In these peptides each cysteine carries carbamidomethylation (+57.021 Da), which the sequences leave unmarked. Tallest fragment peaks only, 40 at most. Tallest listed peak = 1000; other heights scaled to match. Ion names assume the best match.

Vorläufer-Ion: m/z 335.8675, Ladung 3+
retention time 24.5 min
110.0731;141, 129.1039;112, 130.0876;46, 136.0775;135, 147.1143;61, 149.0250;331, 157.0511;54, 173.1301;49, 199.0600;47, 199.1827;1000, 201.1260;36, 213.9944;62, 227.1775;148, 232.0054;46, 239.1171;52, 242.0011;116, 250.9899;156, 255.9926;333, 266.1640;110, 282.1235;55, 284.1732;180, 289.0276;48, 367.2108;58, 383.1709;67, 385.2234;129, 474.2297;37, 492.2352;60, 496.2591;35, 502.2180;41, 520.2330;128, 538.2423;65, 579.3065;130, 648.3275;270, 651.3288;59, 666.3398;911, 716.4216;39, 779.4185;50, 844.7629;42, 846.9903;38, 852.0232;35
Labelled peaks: 147.1143 (y1), 284.1732 (y2), 385.2234 (y3), 579.3065 (y5), 666.3398 (y6), 779.4185 (y7), 227.1775 (b2), 129.1039 (y1-H2O), 130.0876 (y1-NH3), 266.1640 (y2-H2O), 367.2108 (y3-H2O), 648.3275 (y6-H2O), 199.1827 (a2), 173.1301 (internal IS-CO), 201.1260 (internal IS), 239.1171 (internal HT), 282.1235 (internal SGH), 383.1709 (internal SGHT), 110.0731 (immonium H)
Hits: {"ILISGHTHK": "99%"}
Modifications: none; Monoisotopic mass: 1004.5767 Da; Intensity explained: 65%; Bonds covered: 6 of 8; Protein's organism: Homo sapiens

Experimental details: Biological source: Homo sapiens. Frag. method: HCD.